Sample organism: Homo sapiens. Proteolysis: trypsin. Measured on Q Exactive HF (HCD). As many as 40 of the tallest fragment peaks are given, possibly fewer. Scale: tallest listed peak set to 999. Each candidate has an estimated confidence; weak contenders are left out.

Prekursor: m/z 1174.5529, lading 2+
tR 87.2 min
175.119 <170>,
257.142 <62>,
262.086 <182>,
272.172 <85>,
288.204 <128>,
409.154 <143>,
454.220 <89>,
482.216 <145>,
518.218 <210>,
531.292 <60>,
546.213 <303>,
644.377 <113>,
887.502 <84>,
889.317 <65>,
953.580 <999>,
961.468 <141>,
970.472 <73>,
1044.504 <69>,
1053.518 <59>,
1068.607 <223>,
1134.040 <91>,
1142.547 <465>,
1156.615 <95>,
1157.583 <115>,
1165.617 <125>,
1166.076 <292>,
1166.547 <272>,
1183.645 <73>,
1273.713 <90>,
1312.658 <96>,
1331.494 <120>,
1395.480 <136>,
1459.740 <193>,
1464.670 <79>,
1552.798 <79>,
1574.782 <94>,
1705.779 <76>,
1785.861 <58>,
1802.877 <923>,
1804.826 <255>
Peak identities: 175.119 is y1; 288.204 is y2; 531.292 is y4; 644.377 is y5; 953.580 is y8; 1068.607 is y9; 1183.645 is y10; 1312.658 is y11; 1459.740 is y12; 1574.782 is y13; 1705.779 is y14; 1802.877 is y15; 970.472 is y16++; 262.086 is b2; 409.154 is b3; 546.213 is b4; 889.317 is b7; 1395.480 is b11; 1165.617 is y10-H2O; 1785.861 is y15-NH3; 961.468 is y16-H2O++; 482.216 is b4-CH4SO; 1331.494 is b11-CH4SO; 518.218 is a4; 1142.547 is p-CH4SO++
Putative peptide: NM[+15.9949]FHPMDFEDDPLVLNEIR (confidence 90%)
Theoretical neutral mass: 2347.0613 Da | Matched intensity: 75% | Bonds covered: 14 of 18 | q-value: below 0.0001 | Protein's organism: Homo sapiens | Residues whose order the peaks leave open: N1-M2, P12-V14, N16-E17